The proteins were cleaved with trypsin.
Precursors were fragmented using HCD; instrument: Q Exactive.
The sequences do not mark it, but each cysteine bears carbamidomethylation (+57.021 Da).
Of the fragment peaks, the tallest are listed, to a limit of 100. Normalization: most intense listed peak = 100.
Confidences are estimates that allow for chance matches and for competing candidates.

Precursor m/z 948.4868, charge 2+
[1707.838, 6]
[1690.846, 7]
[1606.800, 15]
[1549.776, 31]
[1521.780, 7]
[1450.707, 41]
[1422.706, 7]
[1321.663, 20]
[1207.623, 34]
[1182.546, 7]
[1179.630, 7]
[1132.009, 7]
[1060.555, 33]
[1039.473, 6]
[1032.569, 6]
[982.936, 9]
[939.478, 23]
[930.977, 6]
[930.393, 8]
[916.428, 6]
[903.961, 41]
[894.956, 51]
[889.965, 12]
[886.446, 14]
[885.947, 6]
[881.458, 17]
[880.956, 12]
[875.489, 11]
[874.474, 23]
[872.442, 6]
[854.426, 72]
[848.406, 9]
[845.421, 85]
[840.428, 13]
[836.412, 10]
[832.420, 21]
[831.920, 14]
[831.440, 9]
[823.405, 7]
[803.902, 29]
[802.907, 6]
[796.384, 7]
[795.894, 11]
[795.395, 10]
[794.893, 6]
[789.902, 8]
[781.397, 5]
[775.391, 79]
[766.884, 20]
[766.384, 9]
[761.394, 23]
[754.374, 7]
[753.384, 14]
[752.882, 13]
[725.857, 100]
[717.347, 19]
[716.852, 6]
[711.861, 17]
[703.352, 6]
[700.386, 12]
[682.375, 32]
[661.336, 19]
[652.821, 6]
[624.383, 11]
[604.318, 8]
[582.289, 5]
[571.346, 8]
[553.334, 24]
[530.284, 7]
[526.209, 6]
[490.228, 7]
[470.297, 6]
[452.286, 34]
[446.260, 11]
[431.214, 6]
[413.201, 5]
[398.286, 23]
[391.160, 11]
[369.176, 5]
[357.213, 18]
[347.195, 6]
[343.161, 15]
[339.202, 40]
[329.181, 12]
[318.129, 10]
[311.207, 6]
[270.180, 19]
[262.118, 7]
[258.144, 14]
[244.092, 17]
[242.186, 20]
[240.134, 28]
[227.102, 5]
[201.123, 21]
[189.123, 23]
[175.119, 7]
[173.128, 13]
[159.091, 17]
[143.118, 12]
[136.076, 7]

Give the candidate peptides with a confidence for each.
IKRPESYWFNEVGTVA (near certain)

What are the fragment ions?
189.123 y2 +VA
347.195 y4 +GT
446.260 y5 +V
836.412 y8 +FNE
242.186 b2 +IK
398.286 b3 +R
624.383 b5 +PE
874.474 b7 +SY
1060.555 b8 +W
1207.623 b9 +F
604.318 b9++
1321.663 b10 +N
661.336 b10++
1450.707 b11 +E
725.857 b11++
1549.776 b12 +V
775.391 b12++
1606.800 b13 +G
803.902 b13++
1707.838 b14 +T
854.426 b14++
903.961 b15++ +V
329.181 y4-H2O
652.821 b10-NH3++
716.852 b11-H2O++
717.347 b11-NH3++
766.384 b12-H2O++
766.884 b12-NH3++
794.893 b13-H2O++
795.395 b13-NH3++
845.421 b14-H2O++
894.956 b15-H2O++
1179.630 a9
1422.706 a11
1521.780 a12
939.478 parent-H2O++
173.128 int TV-CO
201.123 int TV
227.102 int PE
240.134 int VGT-H2O
244.092 int NE
258.144 int VGT
262.118 int FN
343.161 int NEV
357.213 int VGTV
391.160 int FNE
490.228 int FNEV
136.076 imm. Y
159.091 imm. W
795.894 b13-NH3++ M+1

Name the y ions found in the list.
y2, y4, y5 and y8.

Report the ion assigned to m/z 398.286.
That peak, m/z 398.286, is b3: the first 3 residues (IKR), charge 1+.

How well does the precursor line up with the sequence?
The calculated m/z is 948.4862, so the error is +0.7 ppm.